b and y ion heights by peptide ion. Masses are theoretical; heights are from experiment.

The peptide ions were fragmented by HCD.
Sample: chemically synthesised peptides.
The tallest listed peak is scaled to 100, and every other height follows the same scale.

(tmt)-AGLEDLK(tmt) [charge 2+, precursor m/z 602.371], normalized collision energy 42
- 301.2073 (int. 64) [b1]
- 358.2288 (int. 70) [b2]
- 376.2757 (int. 72) [y1]
- 471.3128 (int. 35) [b3]
- 489.3598 (int. 100) [y2]
- 600.3555 (int. 26) [b4]
- 604.3867 (int. 21) [y3]
- 715.3824 (int. 88) [b5]
- 733.4293 (int. 13) [y4]
- 828.4664 (int. 9) [b6]
- 903.5349 (int. 14) [y6]

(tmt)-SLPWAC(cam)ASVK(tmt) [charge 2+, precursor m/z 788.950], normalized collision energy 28
- 317.2022 (int. 33) [b1]
- 376.2757 (int. 30) [y1]
- 430.2863 (int. 100) [b2]
- 475.3441 (int. 8) [y2]
- 527.3391 (int. 3) [b3]
- 562.3762 (int. 12) [y3]
- 574.3102 (int. 15) [y8(2+)]
- 630.8522 (int. 8) [y9(2+)]
- 633.4133 (int. 9) [y4]
- 713.4184 (int. 10) [b4]
- 784.4555 (int. 12) [b5]
- 793.4440 (int. 17) [y5]
- 864.4811 (int. 12) [y6]
- 944.4861 (int. 3) [b6]
- 1015.5233 (int. 4) [b7]
- 1050.5604 (int. 4) [y7]
- 1102.5553 (int. 4) [b8]
- 1147.6132 (int. 45) [y8]
- 1201.6237 (int. 4) [b9]
- 1260.6971 (int. 3) [y9]

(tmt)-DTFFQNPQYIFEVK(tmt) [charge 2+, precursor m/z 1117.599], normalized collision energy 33
- 345.1971 (int. 30) [b1]
- 376.2757 (int. 73) [y1]
- 446.2448 (int. 30) [b2]
- 475.3441 (int. 43) [y2]
- 593.3132 (int. 49) [b3]
- 604.3867 (int. 29) [y3]
- 740.3817 (int. 49) [b4]
- 751.4551 (int. 53) [y4]
- 864.5392 (int. 33) [y5]
- 868.4402 (int. 65) [b5]
- 982.4832 (int. 100) [b6]
- 1027.6025 (int. 24) [y6]
- 1079.5359 (int. 4) [b7]
- 1155.6611 (int. 8) [y7]
- 1207.5945 (int. 20) [b8]
- 1252.7139 (int. 84) [y8]
- 1366.7568 (int. 22) [y9]
- 1370.6578 (int. 17) [b9]
- 1483.7419 (int. 15) [b10]
- 1494.8154 (int. 12) [y10]
- 1630.8103 (int. 5) [b11]
- 1641.8838 (int. 4) [y11]

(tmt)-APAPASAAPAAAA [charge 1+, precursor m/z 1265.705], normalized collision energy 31
- 301.2073 (int. 40) [b1]
- 398.2601 (int. 4) [b2]
- 469.2972 (int. 52) [b3]
- 471.2562 (int. 27) [y6]
- 542.2933 (int. 5) [y7]
- 724.4191 (int. 42) [b6]
- 795.4562 (int. 100) [b7]
- 797.4152 (int. 48) [y10]
- 866.4933 (int. 7) [b8]
- 868.4523 (int. 3) [y11]
- 963.5461 (int. 11) [b9]
- 965.5051 (int. 28) [y12]
- 1034.5833 (int. 19) [b10]
- 1105.6204 (int. 15) [b11]
- 1176.6575 (int. 16) [b12]

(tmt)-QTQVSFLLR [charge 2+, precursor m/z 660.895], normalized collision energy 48
- 175.1190 (int. 100) [y1]
- 288.2030 (int. 11) [y2]
- 358.2288 (int. 44) [b1]
- 401.2871 (int. 7) [y3]
- 459.2765 (int. 25) [b2]
- 548.3555 (int. 5) [y4]
- 587.3350 (int. 55) [b3]
- 635.3875 (int. 6) [y5]
- 686.4034 (int. 22) [b4]
- 734.4559 (int. 3) [y6]
- 773.4355 (int. 29) [b5]
- 862.5145 (int. 3) [y7]
- 920.5039 (int. 5) [b6]
- 963.5622 (int. 4) [y8]
- 1033.5880 (int. 1) [b7]

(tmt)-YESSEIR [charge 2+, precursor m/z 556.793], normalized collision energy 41
- 175.1190 (int. 78) [y1]
- 288.2030 (int. 100) [y2]
- 393.2336 (int. 13) [b1]
- 417.2456 (int. 3) [y3]
- 504.2776 (int. 2) [y4]
- 522.2761 (int. 23) [b2]
- 591.3097 (int. 26) [y5]
- 609.3082 (int. 21) [b3]
- 696.3402 (int. 38) [b4]
- 720.3522 (int. 12) [y6]
- 825.3828 (int. 58) [b5]

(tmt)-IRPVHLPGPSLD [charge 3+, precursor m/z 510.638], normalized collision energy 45
- 134.0448 (int. 9) [y1]
- 247.1288 (int. 7) [y2]
- 250.1813 (int. 2) [b2(2+)]
- 343.2543 (int. 4) [b1]
- 348.2419 (int. 5) [b4(2+)]
- 416.7714 (int. 100) [b5(2+)]
- 473.3134 (int. 57) [b6(2+)]
- 499.3554 (int. 7) [b2]
- 521.8398 (int. 18) [b7(2+)]
- 550.3505 (int. 47) [b8(2+)]
- 596.4081 (int. 1) [b3]
- 695.4766 (int. 8) [b4]
- 832.5355 (int. 27) [b5]
- 945.6195 (int. 12) [b6]
- 1099.6937 (int. 2) [b8]

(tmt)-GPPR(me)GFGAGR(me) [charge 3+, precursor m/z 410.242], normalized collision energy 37
- 189.1346 (int. 41) [y1]
- 246.1561 (int. 6) [y2]
- 261.1452 (int. 3) [y5(2+)]
- 287.1917 (int. 100) [b1]
- 317.1932 (int. 8) [y3]
- 326.2106 (int. 5) [b4(2+)]
- 374.2146 (int. 38) [y4]
- 384.2444 (int. 21) [b2]
- 423.2407 (int. 10) [y8(2+)]
- 456.7663 (int. 16) [b7(2+)]
- 471.7670 (int. 15) [y9(2+)]
- 492.2849 (int. 9) [b8(2+)]
- 520.7956 (int. 9) [b9(2+)]
- 521.2831 (int. 22) [y5]
- 578.3045 (int. 64) [y6]

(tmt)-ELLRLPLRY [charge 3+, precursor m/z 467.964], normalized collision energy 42
- 182.0812 (int. 6) [y1]
- 274.6632 (int. 4) [y4(2+)]
- 338.1823 (int. 7) [y2]
- 359.2128 (int. 67) [b1]
- 371.2447 (int. 78) [b4(2+)]
- 409.2558 (int. 2) [y6(2+)]
- 427.7867 (int. 28) [b5(2+)]
- 451.2664 (int. 15) [y3]
- 465.7978 (int. 3) [y7(2+)]
- 472.2969 (int. 100) [b2]
- 476.3131 (int. 12) [b6(2+)]
- 522.3398 (int. 10) [y8(2+)]
- 532.8551 (int. 20) [b7(2+)]
- 548.3191 (int. 77) [y4]
- 585.3809 (int. 45) [b3]
- 661.4032 (int. 31) [y5]

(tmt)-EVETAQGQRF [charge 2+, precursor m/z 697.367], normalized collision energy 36
- 166.0863 (int. 11) [y1]
- 359.2128 (int. 78) [b1]
- 458.2812 (int. 33) [b2]
- 507.2674 (int. 11) [y4]
- 587.3238 (int. 56) [b3]
- 688.3715 (int. 100) [b4]
- 706.3631 (int. 11) [y6]
- 759.4086 (int. 56) [b5]
- 807.4108 (int. 44) [y7]
- 887.4672 (int. 44) [b6]
- 936.4534 (int. 33) [y8]
- 944.4886 (int. 22) [b7]
- 1035.5217 (int. 56) [y9]
- 1072.5472 (int. 22) [b8]